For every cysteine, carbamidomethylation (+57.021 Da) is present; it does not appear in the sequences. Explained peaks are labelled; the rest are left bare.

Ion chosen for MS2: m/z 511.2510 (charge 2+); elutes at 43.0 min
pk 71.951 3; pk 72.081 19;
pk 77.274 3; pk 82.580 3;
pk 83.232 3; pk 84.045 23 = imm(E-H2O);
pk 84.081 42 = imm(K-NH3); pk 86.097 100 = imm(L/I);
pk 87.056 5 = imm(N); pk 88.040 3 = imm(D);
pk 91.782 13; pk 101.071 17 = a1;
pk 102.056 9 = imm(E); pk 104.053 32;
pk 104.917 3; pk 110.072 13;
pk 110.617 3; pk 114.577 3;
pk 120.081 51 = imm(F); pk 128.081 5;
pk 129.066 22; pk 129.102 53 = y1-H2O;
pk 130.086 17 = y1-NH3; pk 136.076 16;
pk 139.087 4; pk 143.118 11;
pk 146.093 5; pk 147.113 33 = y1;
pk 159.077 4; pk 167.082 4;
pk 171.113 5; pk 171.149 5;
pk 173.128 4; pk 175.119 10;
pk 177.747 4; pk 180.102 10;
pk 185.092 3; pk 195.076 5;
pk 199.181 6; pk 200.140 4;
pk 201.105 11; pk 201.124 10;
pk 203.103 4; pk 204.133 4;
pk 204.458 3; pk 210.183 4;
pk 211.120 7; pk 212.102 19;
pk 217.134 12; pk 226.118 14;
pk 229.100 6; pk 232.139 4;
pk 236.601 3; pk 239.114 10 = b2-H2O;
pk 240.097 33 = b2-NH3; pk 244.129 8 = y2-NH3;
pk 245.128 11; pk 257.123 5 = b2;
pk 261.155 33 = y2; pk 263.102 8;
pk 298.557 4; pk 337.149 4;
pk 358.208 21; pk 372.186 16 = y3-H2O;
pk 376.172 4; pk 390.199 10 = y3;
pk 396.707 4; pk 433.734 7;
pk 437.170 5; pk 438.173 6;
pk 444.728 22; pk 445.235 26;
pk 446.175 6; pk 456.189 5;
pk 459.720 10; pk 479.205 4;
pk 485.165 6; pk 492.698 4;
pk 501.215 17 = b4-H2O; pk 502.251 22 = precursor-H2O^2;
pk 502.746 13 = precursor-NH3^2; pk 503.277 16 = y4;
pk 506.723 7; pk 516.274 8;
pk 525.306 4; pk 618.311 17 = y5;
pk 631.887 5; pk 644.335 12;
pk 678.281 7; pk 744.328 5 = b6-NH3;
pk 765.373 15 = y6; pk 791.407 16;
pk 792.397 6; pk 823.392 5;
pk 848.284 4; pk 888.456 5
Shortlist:
#1 QQFDLENK, near certain, 99%
Molecular formula: C44H68N12O16; Monoisotopic mass: 1020.4876 Da; Bond coverage: 6 of 7; Protein's organism: Mus musculus; Observed mass: 1020.487 Da

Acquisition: Species: Mus musculus. Sample details: material: retina; genotype: Pde6b rd10 homozygous; health: retinitis pigmentosa model; time: postnatal day 38; setting: dark rearing to postnatal day 28, then cyclic light rearing for 9 days; sex: female. The proteins had been digested by trypsin. Fragmentation was carried out by HCD, with Q Exactive as the instrument.